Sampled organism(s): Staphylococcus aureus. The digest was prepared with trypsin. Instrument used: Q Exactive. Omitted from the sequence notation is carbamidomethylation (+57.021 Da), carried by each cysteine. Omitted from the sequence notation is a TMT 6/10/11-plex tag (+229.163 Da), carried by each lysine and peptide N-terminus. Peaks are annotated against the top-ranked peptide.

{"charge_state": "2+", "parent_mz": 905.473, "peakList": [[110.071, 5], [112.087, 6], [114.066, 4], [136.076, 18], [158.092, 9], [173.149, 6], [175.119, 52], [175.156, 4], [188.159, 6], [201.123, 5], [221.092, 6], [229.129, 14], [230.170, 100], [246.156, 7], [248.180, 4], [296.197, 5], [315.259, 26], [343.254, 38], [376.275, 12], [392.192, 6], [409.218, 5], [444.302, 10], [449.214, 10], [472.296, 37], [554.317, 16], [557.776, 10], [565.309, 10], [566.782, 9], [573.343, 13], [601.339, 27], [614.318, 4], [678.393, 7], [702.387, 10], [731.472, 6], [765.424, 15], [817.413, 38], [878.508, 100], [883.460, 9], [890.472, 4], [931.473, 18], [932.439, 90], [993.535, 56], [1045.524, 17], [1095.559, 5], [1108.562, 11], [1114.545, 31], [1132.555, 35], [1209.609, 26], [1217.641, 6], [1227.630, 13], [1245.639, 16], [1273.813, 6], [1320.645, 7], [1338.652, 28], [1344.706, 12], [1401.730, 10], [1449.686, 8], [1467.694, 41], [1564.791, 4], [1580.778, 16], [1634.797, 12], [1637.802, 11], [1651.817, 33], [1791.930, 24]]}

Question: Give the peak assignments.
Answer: {"112.087": "immonium R-NH3", "136.076": "immonium Y", "158.092": "y1-NH3", "175.119": "y1", "201.123": "internal IS", "221.092": "internal GY", "229.129": "y2-NH3", "230.170": "cleaved tag", "246.156": "y2", "315.259": "a1", "343.254": "b1", "392.192": "y3-NH3", "409.218": "y3", "444.302": "a2", "449.214": "y4-NH3", "472.296": "b2", "565.309": "y5", "573.343": "a3", "601.339": "b3", "678.393": "y6", "702.387": "b4", "765.424": "y7", "817.413": "b5", "878.508": "y8", "932.439": "b6", "993.535": "y9", "1045.524": "b7", "1108.562": "y10", "1114.545": "b8-H2O", "1132.555": "b8", "1209.609": "y11", "1217.641": "a9", "1227.630": "b9-H2O", "1245.639": "b9", "1320.645": "y12-H2O", "1338.652": "y12", "1344.706": "b10", "1401.730": "b11", "1449.686": "y13-H2O", "1467.694": "y13", "1564.791": "b12"}

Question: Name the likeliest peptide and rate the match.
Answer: {"LEETDDISLVGYAR": "99%"}

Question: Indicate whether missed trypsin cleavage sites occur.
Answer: No, none.